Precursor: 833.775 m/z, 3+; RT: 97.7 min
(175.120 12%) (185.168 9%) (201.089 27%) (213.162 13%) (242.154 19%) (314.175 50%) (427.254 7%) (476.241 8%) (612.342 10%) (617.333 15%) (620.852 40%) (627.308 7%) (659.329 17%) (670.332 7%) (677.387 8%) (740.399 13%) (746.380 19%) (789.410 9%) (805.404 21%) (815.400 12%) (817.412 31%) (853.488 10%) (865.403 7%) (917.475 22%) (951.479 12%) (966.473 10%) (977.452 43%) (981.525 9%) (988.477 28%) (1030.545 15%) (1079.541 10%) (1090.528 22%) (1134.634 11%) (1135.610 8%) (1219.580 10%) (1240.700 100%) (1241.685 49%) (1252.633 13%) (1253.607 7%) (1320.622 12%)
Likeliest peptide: VLLPTPPC(cam)GALQPGFPLQHDGER 0.60
Observed mass: 2498.303 Da
Labelled peaks: 175.120 y1 | 185.168 a2 | 213.162 b2 | 476.241 y8++ | 951.479 y8 | 988.477 y18++ | 1252.633 y11

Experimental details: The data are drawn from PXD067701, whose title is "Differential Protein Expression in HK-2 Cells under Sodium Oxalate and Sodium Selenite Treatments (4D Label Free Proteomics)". The sample material stems from Homo sapiens. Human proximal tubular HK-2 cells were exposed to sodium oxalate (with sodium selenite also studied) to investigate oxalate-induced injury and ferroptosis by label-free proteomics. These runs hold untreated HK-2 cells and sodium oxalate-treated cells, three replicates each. Conditions of this sample: strain: HK-2; material: cells. Proteolysis: trypsin. Instrument: Q Exactive, HCD.